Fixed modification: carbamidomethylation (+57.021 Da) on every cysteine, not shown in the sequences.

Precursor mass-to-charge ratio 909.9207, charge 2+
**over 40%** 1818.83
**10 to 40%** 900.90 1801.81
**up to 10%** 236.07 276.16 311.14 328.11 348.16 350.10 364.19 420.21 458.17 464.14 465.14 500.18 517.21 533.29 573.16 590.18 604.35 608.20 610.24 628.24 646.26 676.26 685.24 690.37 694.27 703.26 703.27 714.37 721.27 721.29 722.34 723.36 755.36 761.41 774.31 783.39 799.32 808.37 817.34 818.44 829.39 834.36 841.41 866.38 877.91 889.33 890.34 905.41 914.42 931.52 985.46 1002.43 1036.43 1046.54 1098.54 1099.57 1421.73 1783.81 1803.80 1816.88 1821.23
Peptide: M(ox)SDNGSILAMSYLGSEK - high
Modifications: oxidation on M1
Elemental formula: C75H123N19O29S2
Error: +5.1 ppm
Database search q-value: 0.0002
Protein: Enoyl-[acyl-carrier-protein] reductase [NADH] (Amuc_1642, B2UM18)
Location: 138-154
Protein's organism: Akkermansia muciniphila
Precursor neutral mass: 1817.827 Da
Termini: one end was not made by the enzyme
Order not shown by the fragments: M1-D3, G5-S6, S11-Y12, G14-S15, E16-K17
Fragment matches: y2 (276.16), b3 (350.10), int. SYL (364.19), y4 (420.21), b4 (464.14), y5 (533.29), b6-H2O (590.18), b6 (608.20), b7-H2O (703.27), b7 (721.29), y7 (783.39), b8-NH3 (817.34), b8 (834.36), precursor-CH4SO++ (877.91), precursor-H2O++ (900.90), b9 (905.41), y8 (914.42), y9 (985.46), b10 (1036.43), y10 (1098.54)

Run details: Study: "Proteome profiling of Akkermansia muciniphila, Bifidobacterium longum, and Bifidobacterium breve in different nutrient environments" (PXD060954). organism=Akkermansia muciniphila ATCC BAA-835. The study asks how glycans shape growth and protein expression of Akkermansia muciniphila, Bifidobacterium breve and Bifidobacterium longum in monoculture and pairwise co-culture. Cultures were grown anaerobically for 24 h in BHI base medium alone or with glucose + N-acetylglucosamine, mucin or arabinoxylan, with three biological replicates each, and analysed by label-free proteomics. The sample: strain: ATCC BAA-835; treatment: monoculture; medium: BHI base medium; material: cell pellet; time: 24 h. Proteolytic enzyme: trypsin. Analysis was carried out on timsTOF Pro.